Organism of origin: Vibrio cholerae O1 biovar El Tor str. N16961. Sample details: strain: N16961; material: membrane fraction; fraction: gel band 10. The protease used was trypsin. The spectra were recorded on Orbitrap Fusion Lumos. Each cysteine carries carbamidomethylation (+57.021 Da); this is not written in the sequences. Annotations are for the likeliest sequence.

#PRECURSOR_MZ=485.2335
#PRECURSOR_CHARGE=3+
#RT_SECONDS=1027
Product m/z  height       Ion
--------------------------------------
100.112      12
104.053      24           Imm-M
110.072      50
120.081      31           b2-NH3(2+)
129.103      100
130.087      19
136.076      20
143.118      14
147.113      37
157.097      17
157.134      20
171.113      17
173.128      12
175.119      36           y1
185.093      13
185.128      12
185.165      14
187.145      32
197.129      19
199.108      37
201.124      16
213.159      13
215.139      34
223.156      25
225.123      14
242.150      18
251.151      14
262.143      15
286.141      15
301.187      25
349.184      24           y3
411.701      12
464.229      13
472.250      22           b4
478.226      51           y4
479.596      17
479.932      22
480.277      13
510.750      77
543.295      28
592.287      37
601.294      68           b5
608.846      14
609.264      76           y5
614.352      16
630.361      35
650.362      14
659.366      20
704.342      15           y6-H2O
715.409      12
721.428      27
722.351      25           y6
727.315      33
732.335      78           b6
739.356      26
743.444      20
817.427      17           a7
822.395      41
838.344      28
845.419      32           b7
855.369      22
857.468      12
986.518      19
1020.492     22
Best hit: RVTDEMLMESSR (0.90)
Formula: C57H100N18O22S2 | Calculated monoisotopic mass: 1452.6701 Da | Intensity explained: 29% | Protein match: NAD-dependent malic enzyme (maeA, Q9KSR8) | Residues: 478-489 | Observed mass: 1452.679 Da | Order taken from the database: R1-D4